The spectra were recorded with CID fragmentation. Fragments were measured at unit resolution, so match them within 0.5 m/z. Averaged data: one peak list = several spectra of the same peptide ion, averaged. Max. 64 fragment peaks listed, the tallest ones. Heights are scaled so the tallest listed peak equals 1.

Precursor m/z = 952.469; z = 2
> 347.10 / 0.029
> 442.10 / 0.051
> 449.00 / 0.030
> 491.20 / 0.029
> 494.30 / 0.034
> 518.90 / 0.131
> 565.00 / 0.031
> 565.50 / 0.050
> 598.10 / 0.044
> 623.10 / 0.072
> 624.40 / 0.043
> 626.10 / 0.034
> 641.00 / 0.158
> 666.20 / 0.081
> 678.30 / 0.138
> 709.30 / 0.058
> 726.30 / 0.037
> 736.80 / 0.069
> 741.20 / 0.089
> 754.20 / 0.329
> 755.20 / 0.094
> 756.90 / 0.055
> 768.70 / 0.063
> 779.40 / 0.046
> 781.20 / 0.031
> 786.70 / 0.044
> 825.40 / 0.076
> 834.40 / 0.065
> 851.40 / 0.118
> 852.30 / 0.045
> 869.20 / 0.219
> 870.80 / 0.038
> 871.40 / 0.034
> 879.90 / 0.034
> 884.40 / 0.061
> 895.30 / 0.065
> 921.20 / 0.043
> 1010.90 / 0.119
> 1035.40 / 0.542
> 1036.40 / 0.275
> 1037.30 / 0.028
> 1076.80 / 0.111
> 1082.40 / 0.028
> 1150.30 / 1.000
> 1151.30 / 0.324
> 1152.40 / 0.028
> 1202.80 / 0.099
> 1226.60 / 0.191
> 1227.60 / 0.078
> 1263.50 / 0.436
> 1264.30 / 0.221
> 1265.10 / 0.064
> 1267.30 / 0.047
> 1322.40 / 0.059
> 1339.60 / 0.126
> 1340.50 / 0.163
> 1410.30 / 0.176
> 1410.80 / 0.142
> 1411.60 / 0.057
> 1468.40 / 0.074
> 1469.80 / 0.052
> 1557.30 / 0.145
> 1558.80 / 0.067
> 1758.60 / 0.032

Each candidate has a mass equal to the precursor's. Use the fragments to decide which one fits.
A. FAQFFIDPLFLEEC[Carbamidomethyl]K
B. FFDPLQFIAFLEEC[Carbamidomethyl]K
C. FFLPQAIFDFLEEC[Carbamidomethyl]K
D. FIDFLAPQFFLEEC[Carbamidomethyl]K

Select A (FAQFFIDPLFLEEC[Carbamidomethyl]K).

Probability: 99%
Explained peaks: {"1150.30": "y9", "1035.40": "y8", "1263.50": "y10", "754.20": "b6", "1151.30": "y9 iso1", "1036.40": "y8 iso1", "1264.30": "y10 iso1", "869.20": "b7", "1226.60": "b10", "1410.30": "y11", "641.00": "b5", "678.30": "y5", "1339.60": "b11", "851.40": "b7-H2O", "755.20": "b6 iso1", "1227.60": "b10 iso1", "825.40": "y6", "623.10": "b5-H2O", "1322.40": "b11-NH3", "779.40": "y12 2+", "921.20": "y7-NH3", "726.30": "a6", "494.30": "b4", "565.00": "y4", "347.10": "b3"}